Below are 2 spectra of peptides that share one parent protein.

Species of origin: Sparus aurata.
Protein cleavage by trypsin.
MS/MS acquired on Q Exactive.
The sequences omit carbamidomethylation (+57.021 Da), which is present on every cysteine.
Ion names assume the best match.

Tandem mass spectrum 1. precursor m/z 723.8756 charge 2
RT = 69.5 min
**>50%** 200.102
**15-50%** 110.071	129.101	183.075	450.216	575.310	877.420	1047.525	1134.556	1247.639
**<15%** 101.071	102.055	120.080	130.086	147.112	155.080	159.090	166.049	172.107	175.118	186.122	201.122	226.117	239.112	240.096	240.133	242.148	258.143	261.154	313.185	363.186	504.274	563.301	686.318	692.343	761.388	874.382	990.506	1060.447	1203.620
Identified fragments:
mz,ion
101.071,Imm-Q
102.055,Imm-E
129.101,y1-H2O
130.086,y1-NH3
147.112,y1
172.107,a2
183.075,b2-NH3
200.102,b2
201.122,int. LS
242.148,int. QL
258.143,y2-H2O
313.185,b3
363.186,y3
450.216,y4
563.301,y5
692.343,y6
877.420,y8
990.506,y9
1047.525,y10
1134.556,y11
1247.639,y12
Best match: AQLSGLGQELSSEK
Estimated confidence: 0.99
Could also be: none close

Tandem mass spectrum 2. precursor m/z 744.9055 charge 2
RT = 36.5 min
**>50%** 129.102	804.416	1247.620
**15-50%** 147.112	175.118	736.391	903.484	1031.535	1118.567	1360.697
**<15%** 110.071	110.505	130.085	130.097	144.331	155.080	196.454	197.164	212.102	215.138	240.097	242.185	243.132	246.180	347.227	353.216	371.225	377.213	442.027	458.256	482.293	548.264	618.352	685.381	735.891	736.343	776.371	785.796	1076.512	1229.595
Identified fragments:
mz,ion
175.118,y1
215.138,int. LE-CO
242.185,b2
243.132,int. LE
353.216,b3-H2O
371.225,b3
377.213,y3
458.256,b4
618.352,y5
685.381,b6
735.891,precursor-H2O++
736.391,precursor-NH3++
804.416,y7
903.484,y8
1031.535,y9
1118.567,y10
1229.595,y11-H2O
1247.620,y11
1360.697,y12
Best match: KLESQVGELQTTR
Estimated confidence: 0.99
Could also be: none close

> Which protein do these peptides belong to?
Early endosome antigen 1 (EEA1, A0A671X967).

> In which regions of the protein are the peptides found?
KLESQVGELQTTR (723-735), AQLSGLGQELSSEK (987-1000).

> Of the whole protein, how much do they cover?
Sequence coverage: 27/1400 residues, 2%.